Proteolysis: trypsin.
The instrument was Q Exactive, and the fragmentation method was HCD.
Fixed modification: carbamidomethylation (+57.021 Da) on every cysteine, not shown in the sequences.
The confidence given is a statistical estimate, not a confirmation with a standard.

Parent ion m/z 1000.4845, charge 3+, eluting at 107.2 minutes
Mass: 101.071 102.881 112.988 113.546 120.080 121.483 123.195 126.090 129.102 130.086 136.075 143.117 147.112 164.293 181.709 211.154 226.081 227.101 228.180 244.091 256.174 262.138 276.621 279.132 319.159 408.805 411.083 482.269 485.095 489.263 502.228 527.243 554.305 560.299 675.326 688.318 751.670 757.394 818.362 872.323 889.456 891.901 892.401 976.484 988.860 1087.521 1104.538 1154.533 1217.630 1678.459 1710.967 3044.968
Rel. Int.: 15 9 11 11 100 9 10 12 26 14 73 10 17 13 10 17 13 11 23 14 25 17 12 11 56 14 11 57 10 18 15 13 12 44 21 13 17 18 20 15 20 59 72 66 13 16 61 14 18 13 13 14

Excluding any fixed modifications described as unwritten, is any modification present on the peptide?
None to report.

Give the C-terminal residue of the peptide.
K (lysine).

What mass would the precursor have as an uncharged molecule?
2998.432 Da; that is (m/z − 1.00728) times 3.

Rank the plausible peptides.
1. RVPEFQQENYTENFIQSTLDAGLGDK, firm, 99%

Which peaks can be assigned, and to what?
y1 = 147.112, y2 = 262.138, y3 = 319.159, y5 = 489.263, y6 = 560.299, y7 = 675.326, y9 = 889.456, y10 = 976.484, y11 = 1104.538, y12 = 1217.630, b2 = 256.174, b4 = 482.269, b6 = 757.394, b13++ = 818.362, b14++ = 891.901, y1-H2O = 129.102, y1-NH3 = 130.086, y11-NH3 = 1087.521, b2-NH3++ = 120.080, b11-NH3++ = 688.318, b19-NH3++ = 1154.533, a2 = 228.180, int. EN-H2O = 226.081, int. PE = 227.101, int. EN = 244.091, int. PEFQ = 502.228, Q immonium = 101.071, Y immonium = 136.075, b14++ isotope = 892.401

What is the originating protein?
phosphoglucomutase (alpha-D-glucose-1,6-bisphosphate-dependent) (Bm13746, A0A1I9G399), residues 28 to 53; number of other genes with the same peptide: 1.